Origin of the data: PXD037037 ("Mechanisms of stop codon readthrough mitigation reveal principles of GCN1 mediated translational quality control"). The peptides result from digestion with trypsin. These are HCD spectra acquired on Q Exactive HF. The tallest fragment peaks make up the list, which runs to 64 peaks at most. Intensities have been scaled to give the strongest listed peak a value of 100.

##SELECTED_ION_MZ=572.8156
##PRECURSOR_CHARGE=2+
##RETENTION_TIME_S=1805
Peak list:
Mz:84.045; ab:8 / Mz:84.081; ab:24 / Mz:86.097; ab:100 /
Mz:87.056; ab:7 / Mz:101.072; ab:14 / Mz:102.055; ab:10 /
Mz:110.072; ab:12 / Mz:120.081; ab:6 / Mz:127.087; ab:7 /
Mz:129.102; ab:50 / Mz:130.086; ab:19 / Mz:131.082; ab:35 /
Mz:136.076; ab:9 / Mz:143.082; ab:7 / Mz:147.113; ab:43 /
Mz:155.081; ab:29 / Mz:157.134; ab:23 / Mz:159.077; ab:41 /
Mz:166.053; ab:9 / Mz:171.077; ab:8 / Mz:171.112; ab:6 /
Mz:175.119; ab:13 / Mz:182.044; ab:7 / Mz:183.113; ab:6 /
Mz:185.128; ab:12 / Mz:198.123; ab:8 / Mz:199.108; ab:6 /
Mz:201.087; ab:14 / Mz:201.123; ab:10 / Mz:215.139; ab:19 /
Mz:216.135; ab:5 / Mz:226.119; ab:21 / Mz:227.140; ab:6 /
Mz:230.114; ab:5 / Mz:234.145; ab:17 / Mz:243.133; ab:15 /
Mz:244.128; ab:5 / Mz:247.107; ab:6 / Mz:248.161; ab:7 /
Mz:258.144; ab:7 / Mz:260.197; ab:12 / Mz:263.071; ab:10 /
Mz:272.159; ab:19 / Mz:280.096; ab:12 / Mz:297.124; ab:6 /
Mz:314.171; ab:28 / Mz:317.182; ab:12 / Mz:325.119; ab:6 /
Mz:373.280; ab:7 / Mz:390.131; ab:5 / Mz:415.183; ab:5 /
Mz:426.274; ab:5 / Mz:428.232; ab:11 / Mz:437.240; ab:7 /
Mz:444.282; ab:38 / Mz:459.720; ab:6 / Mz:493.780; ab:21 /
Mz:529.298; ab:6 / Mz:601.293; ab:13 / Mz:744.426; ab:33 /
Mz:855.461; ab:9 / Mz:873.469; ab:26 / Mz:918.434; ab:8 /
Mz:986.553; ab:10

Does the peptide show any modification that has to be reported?
No, there is none to report.

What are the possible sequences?
SALEGDKPLSK - very high, 99%

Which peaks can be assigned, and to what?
[(84.045, "imm(E-H2O)"), (84.081, "imm(K-NH3)"), (86.097, "imm(L/I)"), (102.055, "imm(E)"), (129.102, "y(1)-H2O"), (130.086, "y(1)-NH3"), (131.082, "a(2)"), (147.113, "y(1)"), (157.134, "int(AL-CO)"), (159.077, "b(2)"), (183.113, "int(LS-H2O)"), (185.128, "int(AL)"), (201.123, "int(LS)"), (215.139, "int(LE-CO)"), (216.135, "y(2)-H2O"), (234.145, "y(2)"), (243.133, "int(LE)"), (244.128, "int(DK)"), (272.159, "b(3)"), (314.171, "int(ALE)"), (415.183, "int(LEGD)"), (426.274, "y(4)-H2O"), (428.232, "y(8)-H2O 2+"), (437.240, "y(8) 2+"), (444.282, "y(4)"), (493.780, "y(9) 2+"), (529.298, "y(10) 2+"), (744.426, "y(7)"), (855.461, "y(8)-H2O"), (873.469, "y(8)"), (986.553, "y(9)")]